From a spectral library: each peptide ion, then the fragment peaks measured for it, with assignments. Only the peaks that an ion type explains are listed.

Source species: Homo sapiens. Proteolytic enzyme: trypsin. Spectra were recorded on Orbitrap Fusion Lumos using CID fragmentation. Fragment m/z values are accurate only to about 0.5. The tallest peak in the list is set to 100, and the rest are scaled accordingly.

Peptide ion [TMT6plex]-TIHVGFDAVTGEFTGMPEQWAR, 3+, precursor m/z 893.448
MZ:500.49, abundance:13, ann:b7++
MZ:536.03, abundance:27, ann:b8++
MZ:585.48, abundance:27, ann:b9++
MZ:655.25, abundance:7, ann:b11-H2O++
MZ:664.58, abundance:10, ann:b11++
MZ:729.13, abundance:42, ann:b12++
MZ:786.44, abundance:77, ann:y6+
MZ:787.40, abundance:40, ann:y6+ iso1
MZ:802.39, abundance:15, ann:b13++
MZ:844.14, abundance:23, ann:b14-H2O++
MZ:853.21, abundance:55, ann:b14++
MZ:872.74, abundance:31, ann:b15-H2O++
MZ:881.84, abundance:34, ann:b15++
MZ:917.42, abundance:12, ann:y7+
MZ:947.23, abundance:100, ann:b16++
MZ:974.41, abundance:40, ann:y8+
MZ:975.43, abundance:23, ann:y8+ iso1
MZ:1060.17, abundance:11, ann:b18++
MZ:1075.46, abundance:21, ann:y9+
MZ:1076.56, abundance:16, ann:y9+ iso1
MZ:1124.34, abundance:21, ann:b19++
MZ:1169.61, abundance:8, ann:b9+
MZ:1222.49, abundance:14, ann:y10+
MZ:1253.09, abundance:21, ann:b21++
MZ:1509.59, abundance:9, ann:y13+
MZ:1510.56, abundance:7, ann:y13+ iso1
Confidence: 0.99

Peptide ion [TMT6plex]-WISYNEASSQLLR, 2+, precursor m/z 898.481
MZ:388.22, abundance:29, ann:a1+
MZ:416.24, abundance:100, ann:b1+
MZ:417.26, abundance:29, ann:b1+ iso1
MZ:501.32, abundance:17, ann:a2+
MZ:529.38, abundance:84, ann:y4+ or b2+
MZ:616.38, abundance:54, ann:y5+ or b3+
MZ:703.45, abundance:25, ann:y6+
MZ:761.39, abundance:18, ann:b4-H2O+
MZ:774.42, abundance:55, ann:y7+
MZ:779.32, abundance:24, ann:b4+
MZ:876.32, abundance:17, ann:b5-NH3+
MZ:1017.48, abundance:33, ann:y9+
MZ:1022.52, abundance:49, ann:b6+
MZ:1093.49, abundance:22, ann:b7+
MZ:1180.56, abundance:37, ann:y10+ or b8+
MZ:1267.62, abundance:93, ann:y11+
MZ:1380.65, abundance:58, ann:y12+
MZ:1621.74, abundance:18, ann:b12+
Confidence: 0.99